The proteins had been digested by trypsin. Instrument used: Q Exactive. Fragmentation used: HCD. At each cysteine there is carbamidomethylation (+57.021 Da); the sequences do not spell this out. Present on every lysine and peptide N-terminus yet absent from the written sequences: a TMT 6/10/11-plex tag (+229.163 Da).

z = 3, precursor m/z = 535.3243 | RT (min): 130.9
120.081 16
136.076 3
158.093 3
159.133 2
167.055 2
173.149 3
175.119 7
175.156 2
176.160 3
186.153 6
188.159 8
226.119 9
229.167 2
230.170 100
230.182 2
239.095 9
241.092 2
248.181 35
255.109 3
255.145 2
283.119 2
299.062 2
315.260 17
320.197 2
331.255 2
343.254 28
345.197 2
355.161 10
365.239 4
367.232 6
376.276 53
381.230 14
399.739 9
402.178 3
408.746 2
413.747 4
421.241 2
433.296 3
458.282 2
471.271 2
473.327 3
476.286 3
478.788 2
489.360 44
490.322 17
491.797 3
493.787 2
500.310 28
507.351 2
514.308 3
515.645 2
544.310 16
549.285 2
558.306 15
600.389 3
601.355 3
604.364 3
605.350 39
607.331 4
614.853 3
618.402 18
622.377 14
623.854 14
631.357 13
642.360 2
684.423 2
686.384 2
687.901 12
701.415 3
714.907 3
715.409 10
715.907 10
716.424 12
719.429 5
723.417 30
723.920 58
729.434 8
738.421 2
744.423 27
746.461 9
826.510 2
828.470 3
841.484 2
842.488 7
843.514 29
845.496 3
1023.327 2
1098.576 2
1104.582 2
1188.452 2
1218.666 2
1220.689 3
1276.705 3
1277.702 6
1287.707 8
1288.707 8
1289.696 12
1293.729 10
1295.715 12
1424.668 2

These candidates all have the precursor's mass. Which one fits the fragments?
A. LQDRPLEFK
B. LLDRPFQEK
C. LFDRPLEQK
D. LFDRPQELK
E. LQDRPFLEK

LFDRPQELK, candidate D. Per candidate, the matched b and y ions number 4 for A, 4 for B, 10 for C, 14 for D and 6 for E.

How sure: 99%
Marked peaks: 120.081 imm F | 226.119 int(PQ) | 230.170 whole tag | 315.260 a1 | 343.254 b1 | 355.161 int(PQE) | 376.276 y1 | 381.230 b4^2+ | 413.747 y5-NH3^2+ | 421.241 b5-NH3^2+ | 489.360 y2 | 490.322 b2 | 491.797 y6-NH3^2+ | 493.787 b6^2+ | 500.310 y6^2+ | 558.306 b7^2+ | 600.389 y3-H2O | 605.350 b3 | 614.853 b8^2+ | 618.402 y3 | 631.357 y8^2+ | 729.434 y4-NH3 | 744.423 b4-NH3 | 746.461 y4 | 841.484 b5-NH3 | 843.514 y5 | 1098.576 b7-NH3